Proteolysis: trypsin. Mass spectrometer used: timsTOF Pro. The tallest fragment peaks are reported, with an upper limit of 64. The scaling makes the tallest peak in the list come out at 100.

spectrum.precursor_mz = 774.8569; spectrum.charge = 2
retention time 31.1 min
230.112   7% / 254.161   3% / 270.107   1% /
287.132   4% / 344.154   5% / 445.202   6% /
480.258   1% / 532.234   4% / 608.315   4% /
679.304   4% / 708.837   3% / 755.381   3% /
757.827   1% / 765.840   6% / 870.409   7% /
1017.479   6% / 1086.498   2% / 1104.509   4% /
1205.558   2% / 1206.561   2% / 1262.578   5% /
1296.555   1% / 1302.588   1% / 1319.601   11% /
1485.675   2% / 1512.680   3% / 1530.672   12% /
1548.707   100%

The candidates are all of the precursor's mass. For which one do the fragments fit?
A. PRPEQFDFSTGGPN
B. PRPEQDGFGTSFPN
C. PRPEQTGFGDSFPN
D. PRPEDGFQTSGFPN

A, that is, PRPEQFDFSTGGPN.

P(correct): 0.99
Fragment ions: y2 (230.112) | b2 (254.161) | y3-NH3 (270.107) | y3 (287.132) | y4 (344.154) | y5 (445.202) | b4 (480.258) | y6 (532.234) | b5 (608.315) | y7 (679.304) | b6 (755.381) | b7 (870.409) | b8 (1017.479) | b9-H2O (1086.498) | b9 (1104.509) | b10 (1205.558) | b10 isotope (1206.561) | b11 (1262.578) | b12 (1319.601) | p (1548.707)